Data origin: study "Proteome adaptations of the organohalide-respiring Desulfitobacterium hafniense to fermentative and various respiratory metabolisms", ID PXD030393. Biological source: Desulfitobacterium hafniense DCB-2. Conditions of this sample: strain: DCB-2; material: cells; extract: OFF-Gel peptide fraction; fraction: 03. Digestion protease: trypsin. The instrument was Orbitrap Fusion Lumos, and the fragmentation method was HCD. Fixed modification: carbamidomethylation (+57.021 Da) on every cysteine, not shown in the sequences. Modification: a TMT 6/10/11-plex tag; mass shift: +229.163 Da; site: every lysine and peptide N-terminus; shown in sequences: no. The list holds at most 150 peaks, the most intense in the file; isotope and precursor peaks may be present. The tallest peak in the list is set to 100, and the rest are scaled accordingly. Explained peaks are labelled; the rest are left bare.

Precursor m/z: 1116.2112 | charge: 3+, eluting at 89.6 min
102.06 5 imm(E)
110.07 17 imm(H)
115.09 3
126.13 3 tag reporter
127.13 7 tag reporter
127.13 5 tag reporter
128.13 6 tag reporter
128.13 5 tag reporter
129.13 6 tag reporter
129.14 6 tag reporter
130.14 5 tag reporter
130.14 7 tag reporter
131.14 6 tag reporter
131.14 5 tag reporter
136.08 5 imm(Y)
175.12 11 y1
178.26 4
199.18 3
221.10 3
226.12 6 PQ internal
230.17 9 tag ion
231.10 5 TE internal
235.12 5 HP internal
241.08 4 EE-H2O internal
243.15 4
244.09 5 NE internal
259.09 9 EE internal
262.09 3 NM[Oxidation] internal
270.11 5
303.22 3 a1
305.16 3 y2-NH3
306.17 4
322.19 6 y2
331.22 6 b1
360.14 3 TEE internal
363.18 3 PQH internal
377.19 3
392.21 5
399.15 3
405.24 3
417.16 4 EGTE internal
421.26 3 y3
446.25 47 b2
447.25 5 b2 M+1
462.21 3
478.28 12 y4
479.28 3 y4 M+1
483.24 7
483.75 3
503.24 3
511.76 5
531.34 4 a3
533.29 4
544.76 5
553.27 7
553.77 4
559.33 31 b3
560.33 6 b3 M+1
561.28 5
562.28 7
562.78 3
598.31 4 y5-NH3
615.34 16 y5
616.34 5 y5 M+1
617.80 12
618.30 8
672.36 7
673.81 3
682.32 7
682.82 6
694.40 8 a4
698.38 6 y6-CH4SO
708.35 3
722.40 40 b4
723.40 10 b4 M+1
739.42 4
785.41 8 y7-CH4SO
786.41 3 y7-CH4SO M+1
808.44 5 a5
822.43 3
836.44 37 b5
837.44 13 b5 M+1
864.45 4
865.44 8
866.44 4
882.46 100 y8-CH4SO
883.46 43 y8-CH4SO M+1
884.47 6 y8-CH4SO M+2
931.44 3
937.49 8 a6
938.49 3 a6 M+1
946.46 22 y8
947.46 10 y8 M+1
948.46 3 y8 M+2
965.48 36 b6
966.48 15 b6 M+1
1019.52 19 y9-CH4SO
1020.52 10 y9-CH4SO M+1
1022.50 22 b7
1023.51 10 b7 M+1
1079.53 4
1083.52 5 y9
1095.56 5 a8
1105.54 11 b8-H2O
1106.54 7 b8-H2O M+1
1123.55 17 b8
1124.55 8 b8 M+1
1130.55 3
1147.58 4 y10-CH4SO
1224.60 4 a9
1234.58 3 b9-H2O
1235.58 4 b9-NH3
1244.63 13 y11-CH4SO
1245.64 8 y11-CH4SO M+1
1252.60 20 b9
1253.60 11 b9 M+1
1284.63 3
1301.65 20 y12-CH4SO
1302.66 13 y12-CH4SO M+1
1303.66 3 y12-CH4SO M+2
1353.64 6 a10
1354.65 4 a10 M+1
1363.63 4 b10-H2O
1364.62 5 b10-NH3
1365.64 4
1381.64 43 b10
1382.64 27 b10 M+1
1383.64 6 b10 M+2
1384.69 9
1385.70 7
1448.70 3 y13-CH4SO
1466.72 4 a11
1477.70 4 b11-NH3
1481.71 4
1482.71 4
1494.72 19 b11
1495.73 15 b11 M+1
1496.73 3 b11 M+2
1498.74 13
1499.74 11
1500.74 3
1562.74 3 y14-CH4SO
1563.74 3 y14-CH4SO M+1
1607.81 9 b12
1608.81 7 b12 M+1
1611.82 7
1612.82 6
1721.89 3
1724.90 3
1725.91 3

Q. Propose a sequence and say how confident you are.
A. TDLYNEGTEELLLNM[Oxidation]GPQHPSM[Oxidation]HGVFR
Confidence: 99%

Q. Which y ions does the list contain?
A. y1, y2, y3, y4, y5, y8 and y9.

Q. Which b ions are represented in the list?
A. b1, b2, b3, b4, b5, b6, b7, b8, b9, b10, b11 and b12.

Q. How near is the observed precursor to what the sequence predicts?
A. Computed m/z 1116.2060, giving +4.7 ppm error.

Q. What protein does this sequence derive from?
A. NADH-quinone oxidoreductase subunit D (nuoD, B8FRK4), residues 2 to 28.